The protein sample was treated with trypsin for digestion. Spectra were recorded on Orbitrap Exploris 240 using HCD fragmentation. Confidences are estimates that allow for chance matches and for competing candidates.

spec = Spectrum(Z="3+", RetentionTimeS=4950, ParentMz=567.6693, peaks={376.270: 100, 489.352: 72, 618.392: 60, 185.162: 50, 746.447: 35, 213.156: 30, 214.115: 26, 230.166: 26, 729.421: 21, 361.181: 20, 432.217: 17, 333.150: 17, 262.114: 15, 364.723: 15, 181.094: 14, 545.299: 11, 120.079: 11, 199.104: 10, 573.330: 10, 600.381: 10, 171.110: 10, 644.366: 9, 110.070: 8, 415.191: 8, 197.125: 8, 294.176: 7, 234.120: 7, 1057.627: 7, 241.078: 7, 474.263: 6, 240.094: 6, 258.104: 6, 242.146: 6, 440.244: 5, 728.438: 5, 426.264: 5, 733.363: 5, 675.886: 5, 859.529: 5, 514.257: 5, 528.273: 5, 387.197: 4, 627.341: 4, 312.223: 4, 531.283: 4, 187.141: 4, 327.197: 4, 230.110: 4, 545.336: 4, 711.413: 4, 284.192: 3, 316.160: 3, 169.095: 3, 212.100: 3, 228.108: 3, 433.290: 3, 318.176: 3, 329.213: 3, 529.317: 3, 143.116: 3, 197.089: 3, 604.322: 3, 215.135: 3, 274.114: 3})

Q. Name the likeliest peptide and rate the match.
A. {"VIVNFAPTIQEIK[+229.1629]": "high"}

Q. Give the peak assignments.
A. y1 376.270; y2 489.352; y3 618.392; a2 185.162; y4 746.447; b2 213.156; int VN 214.115; cleaved tag 230.166; y4-NH3 729.421; int VNF 361.181; int VNFA 432.217; int NFA 333.150; int NF 262.114; y4-H2O++ 364.723; int PT-H2O 181.094; Imm-F 120.079; int PT 199.104; b5 573.330; y3-H2O 600.381; int PT-CO 171.110; b6 644.366; int TI-H2O 197.125; int NF-CO 234.120; y7 1057.627; int IVNF 474.263; int QE-H2O 240.094; int QE 258.104; int IQ 242.146; int PTIQ 440.244; y4-H2O 728.438; b4 426.264; y5 859.529; b6-NH3 627.341; b3 312.223; int TI-CO 187.141; int IVN 327.197; int QE-CO 230.110; a5 545.336; int FAP 316.160; int AP 169.095; y7++ 529.317; int TI 215.135

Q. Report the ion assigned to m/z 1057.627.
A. m/z 1057.627: y7, the last 7 residues (PTIQEIK), charge 1+.